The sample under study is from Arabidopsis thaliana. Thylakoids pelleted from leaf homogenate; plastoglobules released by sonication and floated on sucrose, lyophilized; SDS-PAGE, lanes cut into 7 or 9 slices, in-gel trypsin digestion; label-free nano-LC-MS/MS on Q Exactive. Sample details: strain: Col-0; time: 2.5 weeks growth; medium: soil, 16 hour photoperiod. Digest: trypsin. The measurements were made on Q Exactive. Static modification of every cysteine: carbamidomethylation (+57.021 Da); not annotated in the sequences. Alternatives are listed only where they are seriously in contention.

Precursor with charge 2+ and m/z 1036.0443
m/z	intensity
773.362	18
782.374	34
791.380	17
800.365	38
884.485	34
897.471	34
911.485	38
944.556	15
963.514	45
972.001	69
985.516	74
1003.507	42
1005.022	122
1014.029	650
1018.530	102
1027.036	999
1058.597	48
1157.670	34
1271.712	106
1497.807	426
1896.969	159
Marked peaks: y9 (944.56) | y10 +N (1058.60) | y11 +V (1157.67) | y12 +N (1271.71) | y14 +PE (1497.81) | y17++ +GGR (884.49) | y18++ +W[Oxidation] (985.52) | b7 (800.37) | b18 (1896.97) | b15-H2O++ (791.38) | prec-H2O++ (1027.04)
Interpretation: TW[Oxidation]GGRPENVNAAQTTLLAR, 40%